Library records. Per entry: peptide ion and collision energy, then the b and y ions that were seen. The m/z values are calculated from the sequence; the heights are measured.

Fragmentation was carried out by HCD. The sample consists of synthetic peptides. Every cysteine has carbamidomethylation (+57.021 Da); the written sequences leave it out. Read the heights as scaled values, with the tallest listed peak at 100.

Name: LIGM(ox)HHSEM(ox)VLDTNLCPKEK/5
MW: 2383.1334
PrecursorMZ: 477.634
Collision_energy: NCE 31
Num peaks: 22
147.113 36 y1
227.175 14 b2
276.155 15 y2
307.813 2 b8³⁺
331.171 2 y5²⁺
356.825 7 b9³⁺
387.713 4 y6²⁺
396.695 3 b7²⁺
404.250 7 y3
444.734 12 y7²⁺
461.216 40 b8²⁺
495.258 11 y8²⁺
501.303 61 y4
534.734 100 b9²⁺
552.771 42 y9²⁺
584.268 22 b10²⁺
609.313 4 y10²⁺
661.334 37 y5
705.350 4 b6
774.418 18 y6
888.461 12 y7
921.425 3 b8

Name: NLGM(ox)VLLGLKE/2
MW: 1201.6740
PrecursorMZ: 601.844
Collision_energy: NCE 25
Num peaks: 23
148.060 4 y1
228.134 41 b2
276.155 28 y2
285.156 6 b3
389.239 3 y3
432.191 10 b4
446.261 26 y4
459.770 1 y8²⁺
488.281 2 y9²⁺
528.318 2 b10²⁺
531.260 7 b5
544.823 11 y10²⁺
559.345 18 y5
644.344 6 b6
672.429 16 y6
757.428 5 b7
771.497 13 y7
814.449 2 b8
918.533 9 y8
927.533 10 b9
975.554 100 y9
1055.628 1 b10
1088.638 2 y10

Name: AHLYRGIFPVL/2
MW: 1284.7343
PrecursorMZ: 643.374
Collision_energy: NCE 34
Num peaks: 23
132.102 18 y1
209.103 85 b2
231.170 8 y2
322.187 24 b3
328.223 35 y3
349.690 10 b6²⁺
401.253 4 y7²⁺
406.232 29 b7²⁺
475.292 7 y4
479.767 78 b8²⁺
485.251 1 b4
528.293 39 b9²⁺
577.827 4 b10²⁺
607.856 3 y10²⁺
641.352 5 b5
698.373 6 b6
801.498 4 y7
811.457 27 b7
958.526 100 b8
964.561 23 y8
1055.578 5 b9
1077.646 45 y9
1154.647 5 b10